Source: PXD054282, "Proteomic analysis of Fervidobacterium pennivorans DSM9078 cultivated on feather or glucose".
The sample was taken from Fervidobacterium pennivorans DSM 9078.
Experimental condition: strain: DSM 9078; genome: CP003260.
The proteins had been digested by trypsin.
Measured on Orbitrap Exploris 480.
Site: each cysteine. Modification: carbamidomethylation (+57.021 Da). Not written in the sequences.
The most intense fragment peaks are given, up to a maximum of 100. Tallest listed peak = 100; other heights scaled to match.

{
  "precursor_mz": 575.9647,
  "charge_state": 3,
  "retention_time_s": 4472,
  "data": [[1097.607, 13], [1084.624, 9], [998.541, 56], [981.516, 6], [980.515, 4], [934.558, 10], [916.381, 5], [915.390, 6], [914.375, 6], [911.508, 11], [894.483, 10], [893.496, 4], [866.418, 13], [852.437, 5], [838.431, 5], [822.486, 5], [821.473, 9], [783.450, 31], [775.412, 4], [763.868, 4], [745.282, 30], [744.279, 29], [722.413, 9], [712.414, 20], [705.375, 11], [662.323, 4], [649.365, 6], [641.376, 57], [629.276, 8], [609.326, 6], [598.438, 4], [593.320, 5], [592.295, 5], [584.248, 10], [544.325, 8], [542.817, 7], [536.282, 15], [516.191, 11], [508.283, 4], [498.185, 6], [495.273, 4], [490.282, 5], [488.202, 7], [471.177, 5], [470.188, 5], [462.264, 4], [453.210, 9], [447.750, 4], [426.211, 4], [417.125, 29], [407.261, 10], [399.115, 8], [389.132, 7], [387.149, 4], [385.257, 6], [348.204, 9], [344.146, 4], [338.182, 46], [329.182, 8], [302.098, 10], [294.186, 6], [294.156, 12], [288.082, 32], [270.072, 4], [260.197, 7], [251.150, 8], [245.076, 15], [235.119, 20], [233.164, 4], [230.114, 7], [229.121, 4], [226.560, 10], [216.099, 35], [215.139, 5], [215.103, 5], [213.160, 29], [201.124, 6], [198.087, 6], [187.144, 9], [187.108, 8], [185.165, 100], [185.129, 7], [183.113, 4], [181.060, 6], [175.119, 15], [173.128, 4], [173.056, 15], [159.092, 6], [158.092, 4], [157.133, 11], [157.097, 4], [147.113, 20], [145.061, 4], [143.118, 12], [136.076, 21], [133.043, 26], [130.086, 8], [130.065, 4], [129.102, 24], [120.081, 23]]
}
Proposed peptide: IVDGDEVSQAAPHLFK (confidence 50%); IVDGDEVSQAAPHIFK (confidence 50%)
Neutral mass: 1724.872 Da
Assigned peaks under the best match: F immonium (120.081) | y1-H2O (129.102) | y1-NH3 (130.086) | y1 (147.113) | a2 (185.165) | b2 (213.160) | internal-DGD (288.082) | internal-GDE (302.098) | internal-DEV (344.146) | internal-PHL (348.204) | internal-VDGD (387.149) | y3 (407.261) | internal-DGDE (417.125) | y8-NH3++ (447.750) | internal-PHLF (495.273) | y4 (544.325) | b6 (629.276) | y5 (641.376) | y6 (712.414) | y7 (783.450) | y8-NH3 (894.483) | y8 (911.508) | y9-NH3 (981.516) | y9 (998.541) | y10 (1097.607)